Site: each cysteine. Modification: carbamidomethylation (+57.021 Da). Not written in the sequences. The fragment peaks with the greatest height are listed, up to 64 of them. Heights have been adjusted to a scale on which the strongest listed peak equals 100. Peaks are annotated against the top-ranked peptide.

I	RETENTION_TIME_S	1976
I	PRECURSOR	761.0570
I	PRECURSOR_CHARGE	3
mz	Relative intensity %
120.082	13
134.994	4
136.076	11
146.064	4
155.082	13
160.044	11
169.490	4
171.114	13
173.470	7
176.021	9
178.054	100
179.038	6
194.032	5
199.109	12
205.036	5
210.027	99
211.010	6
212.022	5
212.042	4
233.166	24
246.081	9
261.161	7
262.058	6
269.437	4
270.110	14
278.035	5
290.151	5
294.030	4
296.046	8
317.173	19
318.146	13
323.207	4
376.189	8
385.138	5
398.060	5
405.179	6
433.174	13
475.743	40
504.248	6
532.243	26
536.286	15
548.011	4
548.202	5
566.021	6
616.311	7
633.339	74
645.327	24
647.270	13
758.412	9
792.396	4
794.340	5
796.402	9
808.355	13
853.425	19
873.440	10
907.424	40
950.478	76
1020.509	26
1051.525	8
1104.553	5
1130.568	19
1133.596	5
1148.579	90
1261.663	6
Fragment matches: {"536.286": "y4", "633.339": "y5 +P", "317.173": "y5++", "796.402": "y6 +Y", "853.425": "y7 +G", "950.478": "y8 +P", "475.743": "y8++", "1051.525": "y9 +T", "1148.579": "y10 +P", "1261.663": "y11 +I", "261.161": "b2 +FI", "376.189": "b3 +D", "808.355": "b7", "907.424": "b8 +V", "1020.509": "b9 +I", "1133.596": "b10 +I", "616.311": "y5-NH3", "1130.568": "y10-H2O", "233.166": "a2", "155.082": "internal PG", "171.114": "internal PT-CO", "199.109": "internal PT", "270.110": "internal DPG", "318.146": "internal PGY", "385.138": "internal DPGD", "433.174": "internal PGDY", "532.243": "internal PGDYV", "645.327": "internal PGDYVI", "120.082": "Imm-F", "136.076": "Imm-Y"}
Suggested sequence: FIDPGDYVIIPTPGYPPYTR (0.99)
PTMs: none
Elemental formula: C110H157N23O30
Monoisotopic mass: 2280.1467 Da
Precursor error: +1.1 ppm
Bonds covered: 12 of 19
Protein: LL-diaminopimelate aminotransferase (dapC, Q1Q3U7)
Protein positions: 114-133
Measured neutral mass: 2280.149 Da
Specificity: one end was not made by the enzyme

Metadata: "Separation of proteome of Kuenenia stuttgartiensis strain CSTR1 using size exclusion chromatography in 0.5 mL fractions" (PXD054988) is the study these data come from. The sample was prepared from Candidatus Kuenenia stuttgartensis. Experimental condition: run type: fraction series; strain: CSTR1; material: cell extract; extract: size exclusion fraction F17 (0.5 mL); fraction: F17. Proteins were digested with trypsin. The measurements used Orbitrap Fusion as the mass spectrometer and HCD for fragmentation.